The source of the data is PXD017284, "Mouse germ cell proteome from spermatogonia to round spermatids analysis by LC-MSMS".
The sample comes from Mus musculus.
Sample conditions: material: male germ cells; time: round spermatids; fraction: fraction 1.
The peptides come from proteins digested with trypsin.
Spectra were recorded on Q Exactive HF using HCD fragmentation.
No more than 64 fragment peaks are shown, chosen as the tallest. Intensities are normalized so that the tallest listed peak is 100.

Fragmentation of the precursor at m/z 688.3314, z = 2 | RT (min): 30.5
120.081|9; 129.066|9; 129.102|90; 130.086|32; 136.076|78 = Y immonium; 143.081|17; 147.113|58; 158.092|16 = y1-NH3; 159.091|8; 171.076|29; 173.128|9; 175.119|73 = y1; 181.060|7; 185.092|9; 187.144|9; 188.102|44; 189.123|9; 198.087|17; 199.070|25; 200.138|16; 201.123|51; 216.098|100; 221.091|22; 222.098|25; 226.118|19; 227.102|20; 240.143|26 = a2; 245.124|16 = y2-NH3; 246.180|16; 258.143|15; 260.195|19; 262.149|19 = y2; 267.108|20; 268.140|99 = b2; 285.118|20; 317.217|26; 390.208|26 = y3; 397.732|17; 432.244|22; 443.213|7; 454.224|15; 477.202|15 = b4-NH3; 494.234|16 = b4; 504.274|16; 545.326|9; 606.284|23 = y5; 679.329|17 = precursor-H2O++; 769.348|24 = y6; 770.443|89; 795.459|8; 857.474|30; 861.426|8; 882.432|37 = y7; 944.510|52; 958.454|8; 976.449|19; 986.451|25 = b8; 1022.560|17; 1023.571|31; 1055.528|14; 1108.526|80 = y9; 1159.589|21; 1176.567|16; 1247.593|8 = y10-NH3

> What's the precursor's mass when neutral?
Neutral mass = 2 × (m/z − 1.00728) = 1374.648 Da.

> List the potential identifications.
{"[Gln->pyro-Glu]-QRPELYSEQSR": 0.99}

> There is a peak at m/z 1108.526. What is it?
m/z 1108.526 is assigned as y9, that is, the last 9 residues (PELYSEQSR), charge 1+.

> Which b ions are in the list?
b2, b4 and b8.

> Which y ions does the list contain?
y1, y2, y3, y5, y6, y7 and y9.

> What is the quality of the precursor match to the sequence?
The deviation from the calculated m/z of 688.3337 is -3.3 ppm.